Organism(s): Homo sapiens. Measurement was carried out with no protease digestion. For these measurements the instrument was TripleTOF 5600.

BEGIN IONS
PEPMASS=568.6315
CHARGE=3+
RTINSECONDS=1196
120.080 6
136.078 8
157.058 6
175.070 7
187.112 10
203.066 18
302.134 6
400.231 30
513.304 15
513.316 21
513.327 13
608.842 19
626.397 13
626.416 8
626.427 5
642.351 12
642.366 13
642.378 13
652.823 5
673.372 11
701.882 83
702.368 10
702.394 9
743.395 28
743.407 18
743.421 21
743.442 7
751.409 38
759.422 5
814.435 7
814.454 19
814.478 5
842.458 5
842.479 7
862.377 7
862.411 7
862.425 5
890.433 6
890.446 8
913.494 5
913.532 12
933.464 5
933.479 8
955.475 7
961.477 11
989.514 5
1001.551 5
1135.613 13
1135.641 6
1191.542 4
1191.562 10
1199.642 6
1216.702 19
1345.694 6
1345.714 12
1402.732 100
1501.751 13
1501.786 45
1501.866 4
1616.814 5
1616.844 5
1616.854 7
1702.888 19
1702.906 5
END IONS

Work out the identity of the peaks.
mz,ion
120.080,imm F
175.070,a2
203.066,b2
302.134,b3
400.231,y4
513.316,y5
608.842,y11(2+)
642.351,y6
652.823,b12(2+)
673.372,y12(2+)
701.882,y13(2+)
743.407,y7
751.409,y14(2+)
842.479,y8
862.411,b8
913.494,y9
933.479,a9
961.477,b9
1191.562,b11
1199.642,y11-NH3
1216.702,y11
1345.714,y12
1402.732,y13
1501.786,y14
1616.844,y15

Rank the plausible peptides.
SDVGEFRAVTELGRPA
Probability: 0.99
Also possible: none in contention